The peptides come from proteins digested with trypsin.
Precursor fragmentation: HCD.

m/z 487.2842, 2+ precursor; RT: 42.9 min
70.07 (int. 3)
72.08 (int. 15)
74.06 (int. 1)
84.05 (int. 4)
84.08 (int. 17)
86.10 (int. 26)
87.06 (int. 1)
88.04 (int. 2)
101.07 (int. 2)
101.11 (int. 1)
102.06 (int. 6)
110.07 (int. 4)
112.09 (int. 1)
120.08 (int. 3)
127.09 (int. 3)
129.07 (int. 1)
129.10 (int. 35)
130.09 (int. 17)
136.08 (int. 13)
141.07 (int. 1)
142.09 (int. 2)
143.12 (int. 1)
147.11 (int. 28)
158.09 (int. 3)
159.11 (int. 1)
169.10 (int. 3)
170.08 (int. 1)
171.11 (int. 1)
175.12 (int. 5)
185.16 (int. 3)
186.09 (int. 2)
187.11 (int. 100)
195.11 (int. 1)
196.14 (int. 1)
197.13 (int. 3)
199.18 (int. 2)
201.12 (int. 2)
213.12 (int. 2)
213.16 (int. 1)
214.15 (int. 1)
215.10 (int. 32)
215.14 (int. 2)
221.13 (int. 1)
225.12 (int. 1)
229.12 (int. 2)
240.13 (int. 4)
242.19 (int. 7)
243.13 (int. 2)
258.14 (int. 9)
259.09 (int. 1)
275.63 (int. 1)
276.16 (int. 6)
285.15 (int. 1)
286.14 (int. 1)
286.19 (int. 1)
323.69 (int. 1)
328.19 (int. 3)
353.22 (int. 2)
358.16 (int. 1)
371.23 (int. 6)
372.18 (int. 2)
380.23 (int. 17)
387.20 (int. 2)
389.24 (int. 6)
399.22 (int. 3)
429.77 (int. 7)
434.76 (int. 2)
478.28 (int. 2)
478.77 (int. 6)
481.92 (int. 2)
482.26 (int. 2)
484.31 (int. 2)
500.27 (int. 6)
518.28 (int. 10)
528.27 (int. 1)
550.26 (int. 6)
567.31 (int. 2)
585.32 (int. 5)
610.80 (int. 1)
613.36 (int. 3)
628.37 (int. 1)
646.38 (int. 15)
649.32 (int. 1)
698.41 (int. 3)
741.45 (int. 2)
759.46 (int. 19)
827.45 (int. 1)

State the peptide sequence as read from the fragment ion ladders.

A precursor at m/z 487.2842 with charge 2+ means a neutral mass of 972.554 Da.

y series | from C-terminus | start H2O + H+ (19.018):
y1 147.11: +128.09 = K
y2 276.16: +129.05 = E
y3 389.24: +113.08 = L/I
y4 518.28: +129.04 = E
y5 646.38: +128.10 = K
y6 759.46: +113.08 = L/I
Difference between MH+ and the last y ion: 214.10 = perhaps D + V (order unknown)

b ladder (N-terminus first), start = proton (1.007):
b2 215.10: +214.09 = perhaps D + V (order unknown)
b3 328.19: +113.09 = L/I
b5 585.32: +257.13 = perhaps A + W, or E + K, or R + T (order unknown)
b6 698.41: +113.09 = L/I
b7 827.45: +129.04 = E
The whole peptide (MH+ - H2O) lies 128.10 above the last b ion, matching K

These steps get as far as <gap 214.09>LKELEK, leaving the gaps open. L stands for leucine or isoleucine, which have the same mass.

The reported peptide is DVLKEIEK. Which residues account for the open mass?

DV weighs 214.095, for the gap of 214.09.
Its calculated mass is 972.549 Da, and the precursor gives 972.554.

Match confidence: very strong, 99%
Identified fragments: 147.11 [y(1) +K] | 276.16 [y(2) +E] | 389.24 [y(3) +I] | 518.28 [y(4) +E] | 646.38 [y(5) +K] | 323.69 [y(5)++] | 759.46 [y(6) +L] | 380.23 [y(6)++] | 429.77 [y(7)++ +V] | 215.10 [b(2) +DV] | 328.19 [b(3) +L] | 585.32 [b(5) +KE] | 698.41 [b(6) +I] | 827.45 [b(7) +E] | 129.10 [y(1)-H2O] | 130.09 [y(1)-NH3] | 258.14 [y(2)-H2O] | 371.23 [y(3)-H2O] | 500.27 [y(4)-H2O] | 628.37 [y(5)-H2O] | 741.45 [y(6)-H2O] | 567.31 [b(5)-H2O] | 88.04 [a(1)] | 187.11 [a(2)] | 478.28 [precursor-H2O++] | 478.77 [precursor-NH3++] | 185.16 [int(VL-CO)] | 213.16 [int(VL)] | 225.12 [int(EI-H2O)] | 242.19 [int(LK)] | 243.13 [int(EI)] | 372.18 [int(EIE)] | 484.31 [int(LKEI)] | 72.08 [immonium V] | 84.05 [immonium E-H2O] | 84.08 [immonium K-NH3] | 86.10 [immonium L/I] | 101.11 [immonium K] | 102.06 [immonium E]